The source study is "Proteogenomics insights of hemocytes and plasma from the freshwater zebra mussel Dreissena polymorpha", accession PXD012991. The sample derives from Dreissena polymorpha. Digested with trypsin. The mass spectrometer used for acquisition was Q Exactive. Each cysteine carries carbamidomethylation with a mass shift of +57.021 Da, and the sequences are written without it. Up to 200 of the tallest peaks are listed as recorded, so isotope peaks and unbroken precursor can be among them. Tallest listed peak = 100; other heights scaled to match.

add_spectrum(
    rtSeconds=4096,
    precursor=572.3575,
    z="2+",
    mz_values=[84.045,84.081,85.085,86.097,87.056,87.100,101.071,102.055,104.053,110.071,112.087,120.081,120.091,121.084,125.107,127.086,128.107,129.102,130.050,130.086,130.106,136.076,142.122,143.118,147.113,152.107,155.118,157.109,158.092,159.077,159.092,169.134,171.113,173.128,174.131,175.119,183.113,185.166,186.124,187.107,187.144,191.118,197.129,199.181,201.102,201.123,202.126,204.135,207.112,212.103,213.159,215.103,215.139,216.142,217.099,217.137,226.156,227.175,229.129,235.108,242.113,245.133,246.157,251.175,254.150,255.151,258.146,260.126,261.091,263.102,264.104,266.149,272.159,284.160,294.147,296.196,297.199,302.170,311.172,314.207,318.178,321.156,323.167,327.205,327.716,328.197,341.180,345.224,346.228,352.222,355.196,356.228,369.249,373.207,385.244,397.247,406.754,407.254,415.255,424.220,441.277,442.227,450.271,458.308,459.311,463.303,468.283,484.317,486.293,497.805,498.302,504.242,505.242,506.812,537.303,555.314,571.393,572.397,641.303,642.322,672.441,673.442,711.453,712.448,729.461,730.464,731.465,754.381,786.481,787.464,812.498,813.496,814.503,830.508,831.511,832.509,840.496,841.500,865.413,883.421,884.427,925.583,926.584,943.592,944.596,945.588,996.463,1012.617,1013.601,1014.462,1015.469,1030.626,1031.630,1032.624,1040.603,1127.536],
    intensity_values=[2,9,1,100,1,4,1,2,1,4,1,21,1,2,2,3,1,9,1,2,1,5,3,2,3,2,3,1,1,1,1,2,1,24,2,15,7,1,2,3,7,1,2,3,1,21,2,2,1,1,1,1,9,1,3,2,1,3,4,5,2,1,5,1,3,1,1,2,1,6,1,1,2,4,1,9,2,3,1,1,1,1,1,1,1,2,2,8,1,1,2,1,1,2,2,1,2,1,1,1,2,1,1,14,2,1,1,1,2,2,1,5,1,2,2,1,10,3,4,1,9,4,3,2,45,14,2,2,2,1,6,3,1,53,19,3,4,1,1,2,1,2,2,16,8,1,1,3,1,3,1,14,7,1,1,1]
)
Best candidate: LSLTGTLIVAR (prob. 0.99)
Theoretical neutral mass: 1142.7023 Da; Intensity explained: 74%; Backbone bonds with an ion: 9 of 10; Residues the ladder does not order: T6-L7
Explained peaks:
ion	m/z
y1	175.119
y2	246.157
y3	345.224
y4	458.308
y6	672.441
y7	729.461
y8	830.508
y9	943.592
y10	1030.626
b2	201.123
b3	314.207
b4	415.255
y1-H2O	157.109
y1-NH3	158.092
y2-NH3	229.129
y3-NH3	328.197
y4-NH3	441.277
y6-H2O^2	327.716
y7-H2O	711.453
y7-H2O^2	356.228
y8-H2O	812.498
y8-H2O^2	406.754
y9-H2O	925.583
y10-H2O	1012.617
y10-NH3	1013.601
y10-H2O^2	506.812
b2-H2O	183.113
b3-H2O	296.196
b4-H2O	397.247
b6-H2O	555.314
a2	173.128
int. VA-CO	143.118
int. TG	159.077
int. VA	171.113
int. IV-CO	185.166
int. LT-CO	187.144
int. LT-H2O	197.129
int. LI-CO	199.181
int. IV	213.159
int. LT	215.139
int. LI	227.175
int. TGT-H2O	242.113
int. LTG-H2O	254.150
int. TGT	260.126
int. LTG	272.159
int. SLT-H2O	284.160
int. SLT	302.170
int. LTGT	373.207
int. GTLI	385.244
imm(L/I)	86.097
imm(R-NH3)	112.087
imm(L/I)+i	87.100
a2+i	174.131
b2+i	202.126
int. LT+i	216.142
int. LTG-H2O+i	255.151
b3-H2O+i	297.199
y3+i	346.228
y8-H2O^2+i	407.254
y4+i	459.311
y6+i	673.442
y7+i	730.464
y7+2i	731.465
y8-H2O+i	813.496
y8-H2O+2i	814.503
y8+i	831.511
y8+2i	832.509
y9-H2O+i	926.584
y9+i	944.596
y10+i	1031.630